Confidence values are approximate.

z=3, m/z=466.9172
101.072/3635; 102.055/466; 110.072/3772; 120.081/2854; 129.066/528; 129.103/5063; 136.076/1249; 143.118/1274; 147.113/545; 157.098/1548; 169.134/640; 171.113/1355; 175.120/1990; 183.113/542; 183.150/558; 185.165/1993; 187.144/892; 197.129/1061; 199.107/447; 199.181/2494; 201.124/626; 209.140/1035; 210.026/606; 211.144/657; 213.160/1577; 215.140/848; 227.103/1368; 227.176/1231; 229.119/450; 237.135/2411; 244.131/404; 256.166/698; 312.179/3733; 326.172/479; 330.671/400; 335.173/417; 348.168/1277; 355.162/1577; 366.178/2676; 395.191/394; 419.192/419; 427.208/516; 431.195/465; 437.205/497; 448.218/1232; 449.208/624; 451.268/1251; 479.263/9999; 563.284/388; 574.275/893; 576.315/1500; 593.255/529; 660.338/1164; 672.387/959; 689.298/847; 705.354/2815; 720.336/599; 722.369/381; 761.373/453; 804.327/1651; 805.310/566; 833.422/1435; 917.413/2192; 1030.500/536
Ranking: {"GVVLLLDDFDHR": 0.99}
Mass error: -0.4 ppm
Bond coverage: 10 of 11
Protein match: ATP-grasp domain-containing protein (SRIMR7_39975, A0ABY3ZES8)
Neutral mass: 1397.730 Da
Fragment annotation:
- 110.072: immonium H
- 120.081: immonium F
- 129.103: a2
- 157.098: b2
- 175.120: y1
- 256.166: b3
- 312.179: y2
- 427.208: y3
- 563.284: y9-H2O^2+
- 574.275: y4
- 689.298: y5
- 804.327: y6
- 917.413: y7
- 1030.500: y8

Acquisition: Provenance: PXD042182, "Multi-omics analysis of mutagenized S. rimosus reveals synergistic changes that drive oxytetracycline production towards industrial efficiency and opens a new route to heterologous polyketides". Species of origin: Streptomyces rimosus subsp. rimosus. Cleaved with trypsin. Instrument used: Q Exactive HF. Note that fragments of known charge are reported as if singly charged.